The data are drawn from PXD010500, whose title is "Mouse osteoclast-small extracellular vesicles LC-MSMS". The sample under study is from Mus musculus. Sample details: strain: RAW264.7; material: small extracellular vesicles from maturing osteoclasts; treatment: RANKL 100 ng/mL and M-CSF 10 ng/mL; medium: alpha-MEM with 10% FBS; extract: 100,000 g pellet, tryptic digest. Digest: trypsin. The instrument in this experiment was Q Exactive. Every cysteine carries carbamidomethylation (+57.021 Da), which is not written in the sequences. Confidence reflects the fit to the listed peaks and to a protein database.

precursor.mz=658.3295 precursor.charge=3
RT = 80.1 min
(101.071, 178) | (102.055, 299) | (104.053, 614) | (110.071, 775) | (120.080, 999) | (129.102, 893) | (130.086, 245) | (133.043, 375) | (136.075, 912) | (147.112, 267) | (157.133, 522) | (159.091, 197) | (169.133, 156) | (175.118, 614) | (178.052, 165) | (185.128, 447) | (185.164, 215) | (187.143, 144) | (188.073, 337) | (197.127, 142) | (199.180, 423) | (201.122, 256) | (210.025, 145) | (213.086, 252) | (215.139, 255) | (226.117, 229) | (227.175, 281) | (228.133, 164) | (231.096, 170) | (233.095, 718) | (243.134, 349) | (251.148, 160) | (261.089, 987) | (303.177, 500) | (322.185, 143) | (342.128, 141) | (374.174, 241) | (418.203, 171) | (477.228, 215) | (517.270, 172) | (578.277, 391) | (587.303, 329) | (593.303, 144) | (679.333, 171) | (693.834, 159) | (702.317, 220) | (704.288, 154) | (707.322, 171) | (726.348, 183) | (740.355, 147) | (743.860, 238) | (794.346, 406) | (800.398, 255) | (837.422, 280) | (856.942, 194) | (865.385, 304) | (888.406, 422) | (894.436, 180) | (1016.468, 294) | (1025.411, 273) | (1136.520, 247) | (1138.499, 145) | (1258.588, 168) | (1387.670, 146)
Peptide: MELLEVNKQWDQHFR (confidence 99%)
PTMs: none | Formula: C88H133N25O25S | Calculated monoisotopic mass: 1971.9625 Da | Precursor mass error: +2.1 ppm | Bonds covered: 10 of 14 | Protein: TNFAIP3-interacting protein 1 (Tnip1, Q9WUU8) | Protein's organism: Mus musculus | Precursor neutral mass: 1971.967 Da
Annotated peaks: Imm-Q (101.07) | Imm-E (102.06) | Imm-M (104.05) | Imm-H (110.07) | Imm-F (120.08) | Imm-W (159.09) | y1 (175.12) | a2 (233.10) | b2 (261.09) | y2 (322.19) | b3 (374.17) | y4 (587.30) | y10^2 (679.33) | b11^2 (693.83) | y11^2 (743.86) | y12^2 (800.40) | y13^2 (856.94) | y6 (888.41) | y7 (1016.47) | y9 (1258.59)